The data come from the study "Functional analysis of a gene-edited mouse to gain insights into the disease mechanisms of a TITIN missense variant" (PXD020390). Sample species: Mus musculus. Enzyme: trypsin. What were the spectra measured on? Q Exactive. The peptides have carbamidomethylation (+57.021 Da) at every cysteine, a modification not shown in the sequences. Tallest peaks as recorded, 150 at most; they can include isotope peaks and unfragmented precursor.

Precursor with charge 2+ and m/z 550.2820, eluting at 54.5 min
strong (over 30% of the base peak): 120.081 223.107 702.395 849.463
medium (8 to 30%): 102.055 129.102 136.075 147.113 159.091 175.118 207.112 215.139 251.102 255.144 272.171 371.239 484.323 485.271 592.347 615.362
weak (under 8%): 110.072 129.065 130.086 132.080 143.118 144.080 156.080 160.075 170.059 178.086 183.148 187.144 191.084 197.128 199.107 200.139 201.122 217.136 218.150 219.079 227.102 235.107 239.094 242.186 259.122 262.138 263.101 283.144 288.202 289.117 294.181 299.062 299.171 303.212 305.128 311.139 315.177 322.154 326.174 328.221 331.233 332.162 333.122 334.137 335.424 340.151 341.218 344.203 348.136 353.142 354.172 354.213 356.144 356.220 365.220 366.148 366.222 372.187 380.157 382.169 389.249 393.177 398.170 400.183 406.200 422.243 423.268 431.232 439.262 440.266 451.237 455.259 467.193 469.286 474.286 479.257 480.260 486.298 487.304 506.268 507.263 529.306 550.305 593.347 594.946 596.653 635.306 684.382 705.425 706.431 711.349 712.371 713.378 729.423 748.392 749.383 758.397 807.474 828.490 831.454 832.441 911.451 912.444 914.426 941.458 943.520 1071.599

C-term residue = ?
Arginine (R).

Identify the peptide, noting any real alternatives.
SYFSMLVPR
Estimated probability: 99%

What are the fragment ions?
- 175.118: y1
- 272.171: y2
- 371.239: y3
- 484.323: y4
- 615.362: y5
- 702.395: y6
- 849.463: y7
- 251.102: b2
- 398.170: b3
- 255.144: y2-NH3
- 354.213: y3-NH3
- 684.382: y6-H2O
- 831.454: y7-H2O
- 832.441: y7-NH3
- 380.157: b3-H2O
- 467.193: b4-H2O
- 223.107: a2
- 191.084: int(SM-CO)
- 197.128: int(VP)
- 207.112: int(FS-CO)
- 219.079: int(SM)
- 235.107: int(FS)
- 283.144: int(YF-CO)
- 311.139: int(YF)
- 332.162: int(SML)
- 348.136: int(FSM-H2O)
- 366.148: int(FSM)
- 431.232: int(SMLV)
- 120.081: immonium F
- 136.075: immonium Y
Likely also present: EIELDFAVPLKDVTVPEKR (4+, m/z 550.31): y2 303.212, y4 529.306, y6 729.423, y7 828.490, y8 943.520